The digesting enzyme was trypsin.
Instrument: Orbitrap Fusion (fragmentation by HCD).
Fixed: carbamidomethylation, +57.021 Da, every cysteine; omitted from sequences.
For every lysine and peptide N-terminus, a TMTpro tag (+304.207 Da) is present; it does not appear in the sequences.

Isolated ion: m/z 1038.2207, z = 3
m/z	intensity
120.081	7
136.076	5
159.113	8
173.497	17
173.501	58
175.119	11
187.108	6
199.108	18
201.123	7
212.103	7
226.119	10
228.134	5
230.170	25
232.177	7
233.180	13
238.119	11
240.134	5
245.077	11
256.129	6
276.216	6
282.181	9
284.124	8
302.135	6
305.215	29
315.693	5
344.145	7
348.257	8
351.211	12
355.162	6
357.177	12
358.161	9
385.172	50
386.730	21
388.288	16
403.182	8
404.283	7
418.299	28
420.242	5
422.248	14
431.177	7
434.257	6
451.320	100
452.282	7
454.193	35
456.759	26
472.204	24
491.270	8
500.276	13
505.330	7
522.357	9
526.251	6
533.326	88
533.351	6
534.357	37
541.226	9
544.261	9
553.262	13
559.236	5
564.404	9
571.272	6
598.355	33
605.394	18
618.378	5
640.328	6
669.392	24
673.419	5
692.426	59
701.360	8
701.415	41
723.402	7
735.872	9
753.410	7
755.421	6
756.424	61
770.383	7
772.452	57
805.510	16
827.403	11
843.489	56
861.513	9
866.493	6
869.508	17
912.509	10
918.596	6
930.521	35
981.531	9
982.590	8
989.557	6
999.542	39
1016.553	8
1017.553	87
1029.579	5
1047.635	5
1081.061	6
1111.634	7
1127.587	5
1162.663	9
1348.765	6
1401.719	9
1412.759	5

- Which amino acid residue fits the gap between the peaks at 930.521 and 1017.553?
  Measured gap 87.032 versus residue mass 87.032: a match to serine (S).

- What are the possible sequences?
  LDPAAASSPTGESVISVDELISAM[+15.9949]K
Probability correct: 99%
Alternatives: n/a

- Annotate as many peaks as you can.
  159.113 → internal-SV-CO
187.108 → internal-SV
199.108 → internal-PT
201.123 → internal-IS
238.119 → internal-PTG-H2O
240.134 → internal-PAA
245.077 → internal-DE
256.129 → internal-PTG
284.124 → internal-DPA
302.135 → internal-SVD
305.215 → tag ion
344.145 → internal-VDE
355.162 → internal-DPAA
358.161 → internal-DEL
385.172 → internal-PTGE
418.299 → b1
431.177 → internal-SVDE
451.320 → y1
472.204 → internal-PTGES
505.330 → a2
533.326 → b2
534.357 → y2-CH4SO
571.272 → internal-PTGESV
598.355 → y2
605.394 → y3-CH4SO
669.392 → y3
673.419 → a4
692.426 → y4-CH4SO
701.415 → b4
756.424 → y4
772.452 → b5
805.510 → y5-CH4SO
843.489 → b6
869.508 → y5
912.509 → b7-H2O
918.596 → y6-CH4SO
930.521 → b7
982.590 → y6
989.557 → a8
999.542 → b8-H2O
1017.553 → b8
1047.635 → y7-CH4SO
1111.634 → y7
1162.663 → y8-CH4SO
1348.765 → y10-CH4SO
1401.719 → b12
1412.759 → y10

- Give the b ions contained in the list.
  b1, b2, b4, b5, b6, b7, b8 and b12.

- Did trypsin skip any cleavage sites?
  No missed cleavages.

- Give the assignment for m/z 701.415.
  m/z 701.415 represents b4, namely the first 4 residues (LDPA), charge 1+.